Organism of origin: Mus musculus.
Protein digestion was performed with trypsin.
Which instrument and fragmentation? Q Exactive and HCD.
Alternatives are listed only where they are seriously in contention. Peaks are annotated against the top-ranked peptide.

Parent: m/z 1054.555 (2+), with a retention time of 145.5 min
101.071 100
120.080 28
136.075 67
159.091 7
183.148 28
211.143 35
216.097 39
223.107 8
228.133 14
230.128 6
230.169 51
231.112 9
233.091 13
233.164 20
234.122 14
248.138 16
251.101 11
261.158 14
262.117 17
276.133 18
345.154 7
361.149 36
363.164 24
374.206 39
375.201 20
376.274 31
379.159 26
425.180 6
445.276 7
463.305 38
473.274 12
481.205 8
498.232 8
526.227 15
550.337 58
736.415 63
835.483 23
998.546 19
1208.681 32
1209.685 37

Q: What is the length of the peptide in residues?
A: It contains 15 residues.

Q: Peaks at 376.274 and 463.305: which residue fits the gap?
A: The distance between the peaks is 87.031, which fits the residue mass of serine (S), 87.032.

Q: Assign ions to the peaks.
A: 101.071 -> imm Q; 120.080 -> imm F; 136.075 -> imm Y; 159.091 -> imm W; 183.148 -> internal PI-CO; 211.143 -> internal PI; 216.097 -> internal SQ; 223.107 -> a(2); 228.133 -> internal IN; 230.169 -> intact tag; 233.091 -> b(2)-H2O; 233.164 -> internal FI-CO; 234.122 -> internal NF-CO; 248.138 -> internal QF-CO; 251.101 -> b(2); 261.158 -> internal FI; 262.117 -> internal NF; 276.133 -> internal QF; 345.154 -> internal SQF-H2O; 361.149 -> b(3)-H2O; 363.164 -> internal SQF; 374.206 -> internal PIY; 375.201 -> internal FIN; 376.274 -> y(1); 379.159 -> b(3); 463.305 -> y(2); 473.274 -> internal PIYV; 498.232 -> a(4); 526.227 -> b(4); 550.337 -> y(3); 736.415 -> y(4); 835.483 -> y(5); 998.546 -> y(6); 1208.681 -> y(8); 1209.685 -> y(8) M+1

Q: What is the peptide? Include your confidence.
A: YSQFINFPIYVWSSK[TMT6plex]
Confidence: high

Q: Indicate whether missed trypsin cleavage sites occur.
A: No, none.

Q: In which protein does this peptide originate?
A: Endoplasmin (Hsp90b1, P08113), residues 271 to 285.